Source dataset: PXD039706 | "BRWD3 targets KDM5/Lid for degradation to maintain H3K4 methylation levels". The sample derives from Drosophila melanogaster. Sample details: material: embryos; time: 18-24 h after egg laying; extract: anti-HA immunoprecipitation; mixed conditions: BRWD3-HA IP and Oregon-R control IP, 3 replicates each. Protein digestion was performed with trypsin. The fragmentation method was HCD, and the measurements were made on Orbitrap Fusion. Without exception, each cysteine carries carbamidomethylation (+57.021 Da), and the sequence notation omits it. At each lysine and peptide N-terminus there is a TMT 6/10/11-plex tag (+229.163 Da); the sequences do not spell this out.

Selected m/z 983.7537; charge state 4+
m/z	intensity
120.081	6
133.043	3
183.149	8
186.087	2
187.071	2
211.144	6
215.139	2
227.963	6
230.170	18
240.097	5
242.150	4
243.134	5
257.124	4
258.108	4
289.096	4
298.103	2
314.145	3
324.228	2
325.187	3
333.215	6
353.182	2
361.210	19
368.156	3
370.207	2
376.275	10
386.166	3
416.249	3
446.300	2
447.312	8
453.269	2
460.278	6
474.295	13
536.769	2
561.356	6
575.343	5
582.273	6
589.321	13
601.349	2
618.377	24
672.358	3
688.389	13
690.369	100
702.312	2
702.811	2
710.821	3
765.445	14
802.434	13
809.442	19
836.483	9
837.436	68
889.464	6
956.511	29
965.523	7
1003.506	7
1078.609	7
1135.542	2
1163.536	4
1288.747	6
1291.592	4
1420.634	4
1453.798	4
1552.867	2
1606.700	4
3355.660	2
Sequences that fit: {"MVEVNSNCQEGELEQQLLQANPILEAFGNAK": 0.99}
Formula: C163[13C]8H277N43[15N]2O56S2; Calculated mass: 3930.9861 Da; Mass error: -0.1 ppm; Backbone bonds with an ion: 20 of 30; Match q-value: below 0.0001; Precursor neutral mass: 3930.986 Da
Assigned peaks: 376.28 y1 +K, 447.31 y2 +A, 561.36 y3 +N, 618.38 y4 +G, 765.45 y5 +F, 836.48 y6 +A, 965.52 y7 +E, 1078.61 y8 +L, 1288.75 y10 +PI, 361.21 b1 +M, 460.28 b2 +V, 589.32 b3 +E, 688.39 b4 +V, 802.43 b5 +N, 889.46 b6 +S, 1003.51 b7 +N, 1163.54 b8 +C, 1291.59 b9 +Q, 1420.63 b10 +E, 1606.70 b12 +GE, 601.35 y4-NH3, 333.22 a1, 1135.54 a8, 314.15 internal-QAN, 324.23 internal-PIL, 325.19 internal-NPI, 368.16 internal-EQQ-H2O, 370.21 internal-QQL, 386.17 internal-EQQ, 453.27 internal-PILE, 120.08 imm F, 133.04 imm C(cam), 230.17 intact tag